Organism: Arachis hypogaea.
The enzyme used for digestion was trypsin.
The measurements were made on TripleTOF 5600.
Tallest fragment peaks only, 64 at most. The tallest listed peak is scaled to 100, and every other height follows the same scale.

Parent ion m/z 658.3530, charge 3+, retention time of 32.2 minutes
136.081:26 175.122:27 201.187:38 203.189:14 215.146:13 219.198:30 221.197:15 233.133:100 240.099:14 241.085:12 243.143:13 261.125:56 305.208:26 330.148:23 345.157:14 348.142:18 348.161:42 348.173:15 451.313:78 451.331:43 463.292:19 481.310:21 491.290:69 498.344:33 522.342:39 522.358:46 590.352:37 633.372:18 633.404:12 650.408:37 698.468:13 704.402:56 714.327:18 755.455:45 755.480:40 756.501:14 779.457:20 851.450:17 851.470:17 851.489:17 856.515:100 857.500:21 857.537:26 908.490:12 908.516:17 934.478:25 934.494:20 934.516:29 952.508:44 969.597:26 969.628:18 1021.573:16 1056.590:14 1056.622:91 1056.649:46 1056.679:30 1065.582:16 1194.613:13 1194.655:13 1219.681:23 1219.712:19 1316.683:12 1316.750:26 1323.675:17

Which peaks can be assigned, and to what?
451.313 = y1; 522.358 = y2; 650.408 = y3; 779.457 = y4; 908.490 = y5; 1021.573 = y6; 491.290 = b1; 590.352 = b2; 704.402 = b3; 851.470 = b4; 952.508 = b5; 1065.582 = b6; 1194.655 = b7; 1323.675 = b8; 633.372 = y3-NH3; 934.516 = b5-H2O; 463.292 = a1; 305.208 = intact tag

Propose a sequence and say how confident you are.
[iTRAQ8plex]-WVNFTLEEQAK[iTRAQ8plex], 99%

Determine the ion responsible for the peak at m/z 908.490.
Peak m/z 908.490 -> y5: the last 5 residues (EEQAK), charge 1+.